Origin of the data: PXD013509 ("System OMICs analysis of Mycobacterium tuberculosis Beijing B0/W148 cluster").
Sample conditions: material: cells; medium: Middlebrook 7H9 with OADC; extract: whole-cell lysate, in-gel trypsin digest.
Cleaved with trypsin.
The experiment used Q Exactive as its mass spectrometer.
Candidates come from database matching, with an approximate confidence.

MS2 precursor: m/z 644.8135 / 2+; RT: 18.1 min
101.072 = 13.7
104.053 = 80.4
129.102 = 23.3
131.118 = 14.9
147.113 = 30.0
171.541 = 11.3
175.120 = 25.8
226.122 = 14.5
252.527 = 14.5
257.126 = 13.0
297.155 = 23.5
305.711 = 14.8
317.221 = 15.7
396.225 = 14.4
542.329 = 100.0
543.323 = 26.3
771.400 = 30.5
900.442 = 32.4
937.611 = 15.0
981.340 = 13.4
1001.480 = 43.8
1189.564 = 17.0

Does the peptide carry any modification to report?
No, none to report.

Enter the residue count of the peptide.
A total of 12 residues.

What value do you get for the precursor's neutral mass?
1287.612 Da, the result of (m/z minus 1.00728) times 2.

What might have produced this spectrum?
VGMTENDPQAVK
Posterior probability: 0.99

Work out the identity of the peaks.
542.329 → y5
104.053 → imm(M)
1001.480 → y9
900.442 → y8
771.400 → y7
147.113 → y1
297.155 → PQA internal
129.102 → a2
1189.564 → y11
317.221 → y3
396.225 → PQAV internal
101.072 → imm(Q)

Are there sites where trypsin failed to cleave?
No site was missed.

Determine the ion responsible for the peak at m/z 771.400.
Ion y7 is the peak at m/z 771.400: the last 7 residues (NDPQAVK), charge 1+.